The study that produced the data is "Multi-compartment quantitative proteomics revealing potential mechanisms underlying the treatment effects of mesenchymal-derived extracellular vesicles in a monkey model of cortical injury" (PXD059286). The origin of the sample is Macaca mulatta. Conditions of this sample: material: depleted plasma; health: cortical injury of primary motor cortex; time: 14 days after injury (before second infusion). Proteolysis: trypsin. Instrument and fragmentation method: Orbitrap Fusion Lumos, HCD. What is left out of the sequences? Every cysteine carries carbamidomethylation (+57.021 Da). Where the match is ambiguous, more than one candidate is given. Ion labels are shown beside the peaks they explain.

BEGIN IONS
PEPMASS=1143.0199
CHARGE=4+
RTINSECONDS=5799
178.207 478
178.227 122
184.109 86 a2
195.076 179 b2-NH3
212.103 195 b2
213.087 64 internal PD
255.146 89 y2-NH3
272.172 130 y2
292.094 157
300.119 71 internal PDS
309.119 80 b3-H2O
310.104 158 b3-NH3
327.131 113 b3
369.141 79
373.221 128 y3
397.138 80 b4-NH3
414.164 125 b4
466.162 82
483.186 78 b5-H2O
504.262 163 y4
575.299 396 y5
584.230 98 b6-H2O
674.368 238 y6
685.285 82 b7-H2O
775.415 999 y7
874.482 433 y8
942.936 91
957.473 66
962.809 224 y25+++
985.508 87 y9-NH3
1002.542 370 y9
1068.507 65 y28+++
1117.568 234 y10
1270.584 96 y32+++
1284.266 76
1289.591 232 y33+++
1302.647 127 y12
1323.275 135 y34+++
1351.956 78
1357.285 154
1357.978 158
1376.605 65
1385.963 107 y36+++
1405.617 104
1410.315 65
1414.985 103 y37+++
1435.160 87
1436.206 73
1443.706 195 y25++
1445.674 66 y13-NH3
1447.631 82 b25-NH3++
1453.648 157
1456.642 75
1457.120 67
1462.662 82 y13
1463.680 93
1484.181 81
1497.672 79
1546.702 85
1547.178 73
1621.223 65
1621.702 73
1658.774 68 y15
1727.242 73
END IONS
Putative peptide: NPDSSTTGPWCYTTDPTVRREECSIPVCGQDQVTVAMTPR (99%)
Molecular formula: C189H298N56O68S4 | Calculated monoisotopic mass: 4568.0465 Da | Error: +0.9 ppm | Intensity explained: 69% | Bonds covered: 20 of 39 | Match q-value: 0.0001 | Precursor neutral mass: 4568.050 Da | Order not fixed by the main ion series: N1-P2, S5-T6, P9-Y12, T13-D15, P16-I25, P26-V27, G29-Q30, P39-R40